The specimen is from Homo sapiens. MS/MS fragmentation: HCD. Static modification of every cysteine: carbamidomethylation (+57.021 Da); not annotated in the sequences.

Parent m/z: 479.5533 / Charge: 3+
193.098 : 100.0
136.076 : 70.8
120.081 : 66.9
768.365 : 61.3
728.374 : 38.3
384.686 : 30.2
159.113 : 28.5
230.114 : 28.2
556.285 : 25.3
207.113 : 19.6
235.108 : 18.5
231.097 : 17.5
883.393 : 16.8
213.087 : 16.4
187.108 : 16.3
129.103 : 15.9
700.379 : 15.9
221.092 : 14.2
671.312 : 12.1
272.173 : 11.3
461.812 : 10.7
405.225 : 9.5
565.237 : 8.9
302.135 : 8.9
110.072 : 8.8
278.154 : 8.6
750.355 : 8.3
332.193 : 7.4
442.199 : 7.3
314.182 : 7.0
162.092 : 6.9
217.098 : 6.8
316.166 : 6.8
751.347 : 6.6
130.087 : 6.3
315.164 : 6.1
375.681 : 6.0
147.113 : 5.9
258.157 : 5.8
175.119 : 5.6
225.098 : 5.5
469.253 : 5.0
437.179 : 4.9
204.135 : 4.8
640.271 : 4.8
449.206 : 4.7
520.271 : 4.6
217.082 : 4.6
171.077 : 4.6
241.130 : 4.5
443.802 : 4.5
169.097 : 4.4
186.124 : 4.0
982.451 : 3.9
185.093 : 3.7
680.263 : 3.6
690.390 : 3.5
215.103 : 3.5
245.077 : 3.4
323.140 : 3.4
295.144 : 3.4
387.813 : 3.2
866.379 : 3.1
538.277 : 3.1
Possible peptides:
- GYFSVDPDSHQGK 99%
Formula: C63H89N17O22 | Monoisotopic mass: 1435.6368 Da | Cleavages seen: 9 of 12 | Protein match: Glutamine--tRNA ligase (QARS1, P47897) | Position in protein: 747-759 | Species: Homo sapiens | Order taken from the database: G1-Y2, F3-V5
Labelled peaks: {"imm(H)": 110.072, "imm(F)": 120.081, "y1-H2O": 129.103, "y1-NH3": 130.087, "imm(Y)": 136.076, "y1": 147.113, "internal DP-CO": 185.093, "y2-H2O": 186.124, "y2-NH3": 187.108, "a2": 193.098, "y2": 204.135, "internal FS-CO": 207.113, "internal DP": 213.087, "internal VD": 215.103, "internal FS-H2O": 217.098, "b2": 221.092, "internal SH": 225.098, "internal FS": 235.108, "internal SVD": 302.135, "y3-H2O": 314.182, "y3-NH3": 315.164, "y3": 332.193, "y7-H2O^2": 375.681, "y7^2": 384.686, "b4-H2O": 437.179, "y8^2": 442.199, "internal FSVD": 449.206, "y4": 469.253, "y5-H2O": 538.277, "y5": 556.285, "internal PDSHQ": 565.237, "y6": 671.312, "y7-H2O": 750.355, "y7": 768.365, "y8": 883.393}